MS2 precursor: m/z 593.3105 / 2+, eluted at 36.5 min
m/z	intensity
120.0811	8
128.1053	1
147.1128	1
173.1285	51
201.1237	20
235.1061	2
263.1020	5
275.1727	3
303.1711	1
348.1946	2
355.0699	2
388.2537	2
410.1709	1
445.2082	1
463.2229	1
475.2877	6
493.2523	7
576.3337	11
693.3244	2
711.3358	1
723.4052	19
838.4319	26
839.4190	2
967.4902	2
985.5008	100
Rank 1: SIFDFTSIQK
Probability correct: 99%
Calculated monoisotopic mass: 1184.6077 Da; Intensity explained: 98%; Bond coverage: 8 of 9; Species: Actinidia chinensis; Residues whose order the peaks leave open: S1-I2
Assignments: 120.0811 [F immonium] | 147.1128 [y1] | 173.1285 [a2] | 201.1237 [b2] | 235.1061 [FD-CO internal] | 263.1020 [FD internal] | 275.1727 [y2] | 348.1946 [b3] | 388.2537 [y3] | 410.1709 [FDF internal] | 445.2082 [b4-H2O] | 463.2229 [b4] | 475.2877 [y4] | 493.2523 [y8++] | 576.3337 [y5] | 693.3244 [b6-H2O] | 711.3358 [b6] | 723.4052 [y6] | 838.4319 [y7] | 967.4902 [y8-H2O] | 985.5008 [y8]

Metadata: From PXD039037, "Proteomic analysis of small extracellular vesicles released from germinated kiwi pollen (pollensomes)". Source species: Actinidia chinensis. Recorded for this sample: material: extracellular vesicles from pollen; treatment: germinated pollen; medium: germination medium (10% sucrose, boric acid, calcium nitrate). Digestion protease: trypsin. The measurements were made on TripleTOF 6600.